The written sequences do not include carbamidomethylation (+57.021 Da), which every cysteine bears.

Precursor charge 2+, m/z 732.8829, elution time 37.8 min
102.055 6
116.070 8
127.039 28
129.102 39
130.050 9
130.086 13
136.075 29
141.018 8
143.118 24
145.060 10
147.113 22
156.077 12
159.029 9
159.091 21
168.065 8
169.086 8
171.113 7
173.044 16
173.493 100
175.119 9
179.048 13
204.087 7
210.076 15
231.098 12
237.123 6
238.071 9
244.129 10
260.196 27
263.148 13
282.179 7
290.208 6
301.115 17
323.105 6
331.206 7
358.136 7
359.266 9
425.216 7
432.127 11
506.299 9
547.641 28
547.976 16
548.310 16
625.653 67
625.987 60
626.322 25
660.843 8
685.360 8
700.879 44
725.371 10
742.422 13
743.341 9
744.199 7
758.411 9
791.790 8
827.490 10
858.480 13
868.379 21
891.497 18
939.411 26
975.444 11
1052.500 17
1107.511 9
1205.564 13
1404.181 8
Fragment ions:
mz,ion
147.113,y1
260.196,y2
359.266,y3
506.299,y4
891.497,y8
145.060,b2
1205.564,b11
129.102,y1-H2O
130.086,y1-NH3
700.879,prec-CH4SO 2+
159.091,imm(W)
Call: SGWDKNATVM[Oxidation]VLK
How sure: 0.40
Could also be: other (confidence 0.60)

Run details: The enzyme used for digestion was trypsin. The spectra come from Orbitrap Fusion, and fragmentation was by HCD.